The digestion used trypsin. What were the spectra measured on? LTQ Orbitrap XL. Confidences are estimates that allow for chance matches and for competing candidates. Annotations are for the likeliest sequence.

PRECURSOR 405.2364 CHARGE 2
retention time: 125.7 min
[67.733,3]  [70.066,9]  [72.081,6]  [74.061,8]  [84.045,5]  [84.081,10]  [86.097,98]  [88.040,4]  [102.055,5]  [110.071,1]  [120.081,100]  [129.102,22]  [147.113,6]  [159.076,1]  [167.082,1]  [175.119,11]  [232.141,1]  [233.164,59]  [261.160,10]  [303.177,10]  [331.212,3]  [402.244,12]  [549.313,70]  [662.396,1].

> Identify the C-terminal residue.
Arginine, written R.

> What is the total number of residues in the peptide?
Length: 7 residues.

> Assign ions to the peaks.
72.081 = imm V, 86.097 = imm L/I, 120.081 = imm F, 175.119 = y1, 233.164 = a2, 261.160 = b2, 303.177 = y3, 402.244 = y4, 549.313 = y5, 662.396 = y6

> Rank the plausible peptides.
FIFVGAR
Chance of being right: 99%

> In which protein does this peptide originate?
Transcriptional regulator, TetR family (PP_4859, Q88DG6), residues 195 to 201.

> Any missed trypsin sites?
No, none.

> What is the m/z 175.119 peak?
What appears at m/z 175.119 is y1, namely the last residue (R), charge 1+.